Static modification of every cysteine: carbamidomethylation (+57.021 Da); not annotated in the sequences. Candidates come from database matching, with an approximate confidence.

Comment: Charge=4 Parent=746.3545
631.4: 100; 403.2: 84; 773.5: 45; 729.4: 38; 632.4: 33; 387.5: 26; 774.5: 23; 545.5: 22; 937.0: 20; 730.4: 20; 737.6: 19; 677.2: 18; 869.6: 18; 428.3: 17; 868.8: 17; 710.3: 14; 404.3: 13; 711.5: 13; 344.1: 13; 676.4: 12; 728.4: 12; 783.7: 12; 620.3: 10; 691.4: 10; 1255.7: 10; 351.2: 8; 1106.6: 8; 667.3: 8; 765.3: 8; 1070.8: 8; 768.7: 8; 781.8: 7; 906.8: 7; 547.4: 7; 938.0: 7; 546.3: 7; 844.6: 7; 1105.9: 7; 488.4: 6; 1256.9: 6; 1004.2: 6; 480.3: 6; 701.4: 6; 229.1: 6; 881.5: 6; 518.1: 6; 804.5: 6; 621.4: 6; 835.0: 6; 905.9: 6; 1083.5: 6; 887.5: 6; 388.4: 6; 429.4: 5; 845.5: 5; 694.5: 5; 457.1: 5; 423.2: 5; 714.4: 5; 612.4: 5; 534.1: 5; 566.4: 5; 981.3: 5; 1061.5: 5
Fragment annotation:
ion	m/z
y4	488.4
y5 +G	545.5
y6 +M	676.4
y7 +P	773.5
y7(2+)	387.5
y8 +A	844.6
y19(2+)	1004.2
y24(3+)	868.8
b5	480.3
b14(2+)	714.4
b21(3+)	737.6
a4	351.2
y26(3+) or b27(3+)	937.0
y5 13C	546.3
y7 13C	774.5
Sequences that fit:
1) SSGFTM[Oxidation]YSVSGHVAHPGQYEAPMGVTLR	0.90
Mods: oxidation on M6
Formula: C130H196N36O41S2
Error: +3.0 ppm
Explained intensity: 27%
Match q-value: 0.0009
Source protein: NADH-quinone oxidoreductase subunit F (H641_05903, U1FA80)
Protein positions: 244-271
Species: Cutibacterium granulosum
Neutral mass: 2981.389 Da

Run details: Organism: Cutibacterium granulosum DSM 20700. Protease for the digest: trypsin. Instrument used: Orbitrap Fusion Lumos. Fragmentation used: CID. Fragment m/z values are accurate only to about 0.5.